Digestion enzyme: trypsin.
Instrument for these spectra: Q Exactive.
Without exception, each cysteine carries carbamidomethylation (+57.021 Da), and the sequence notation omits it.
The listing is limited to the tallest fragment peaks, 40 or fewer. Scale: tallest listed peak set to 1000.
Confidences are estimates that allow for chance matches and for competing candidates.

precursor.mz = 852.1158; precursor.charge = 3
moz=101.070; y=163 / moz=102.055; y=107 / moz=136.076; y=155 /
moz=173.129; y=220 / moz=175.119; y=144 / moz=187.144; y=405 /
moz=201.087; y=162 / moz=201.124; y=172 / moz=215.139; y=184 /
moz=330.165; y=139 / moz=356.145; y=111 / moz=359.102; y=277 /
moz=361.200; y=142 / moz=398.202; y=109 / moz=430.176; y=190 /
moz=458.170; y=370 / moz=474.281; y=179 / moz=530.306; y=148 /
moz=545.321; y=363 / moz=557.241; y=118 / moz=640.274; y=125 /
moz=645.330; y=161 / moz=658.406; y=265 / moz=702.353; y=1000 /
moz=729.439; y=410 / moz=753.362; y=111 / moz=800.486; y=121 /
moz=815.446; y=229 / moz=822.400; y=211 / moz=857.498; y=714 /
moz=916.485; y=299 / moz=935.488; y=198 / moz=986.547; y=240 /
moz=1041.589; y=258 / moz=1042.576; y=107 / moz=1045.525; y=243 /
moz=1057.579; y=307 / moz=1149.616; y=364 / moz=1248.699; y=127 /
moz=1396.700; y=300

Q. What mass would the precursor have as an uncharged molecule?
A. It is 2553.326 Da, since (m/z − 1.00728) × 3 gives that value.

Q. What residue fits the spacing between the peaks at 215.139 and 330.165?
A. The difference is 115.026, which corresponds to aspartate (D), residue mass 115.027.

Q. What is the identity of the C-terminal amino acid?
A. The residue is arginine (R).

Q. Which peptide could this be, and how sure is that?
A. TLDLDLKLEPEEIETLGDQINR
Est. probability: 99%

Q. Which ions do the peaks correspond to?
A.
101.07,imm Q
102.06,imm E
175.12,y1
187.14,a2
215.14,b2
330.17,b3
356.15,int(EPE)
530.31,y4
645.33,y5
702.35,y6
815.45,y7
916.49,y8
1041.59,b9
1045.53,y9
Looks chimeric with: SLQSIGCSEVHVDNM[Oxidation]DYAEQAAEGAALAIWR [z=4] - b2 201.12, y2 361.20, y3 474.28, y4 545.32, y5 658.41, y6 729.44, y8 857.50, y9 986.55, y10 1057.58